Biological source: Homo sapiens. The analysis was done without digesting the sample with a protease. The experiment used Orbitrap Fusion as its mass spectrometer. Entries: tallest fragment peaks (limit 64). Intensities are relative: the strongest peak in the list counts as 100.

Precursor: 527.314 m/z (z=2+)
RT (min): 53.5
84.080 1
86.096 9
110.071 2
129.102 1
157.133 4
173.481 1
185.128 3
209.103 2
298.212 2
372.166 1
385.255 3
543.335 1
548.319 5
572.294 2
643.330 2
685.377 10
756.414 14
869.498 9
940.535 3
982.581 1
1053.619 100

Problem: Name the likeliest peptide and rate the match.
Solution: ALIAHYPRI (99%)

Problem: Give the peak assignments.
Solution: {"385.255": "y3", "548.319": "y4", "685.377": "y5", "756.414": "y6", "869.498": "y7", "982.581": "y8", "185.128": "b2", "298.212": "b3", "157.133": "a2", "1053.619": "p", "372.166": "int(AHY)", "86.096": "imm. L/I", "110.071": "imm. H"}

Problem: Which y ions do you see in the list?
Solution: y3, y4, y5, y6, y7 and y8.

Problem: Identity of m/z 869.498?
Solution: The ion y7 gives the peak at m/z 869.498; it corresponds to the last 7 residues (IAHYPRI), charge 1+.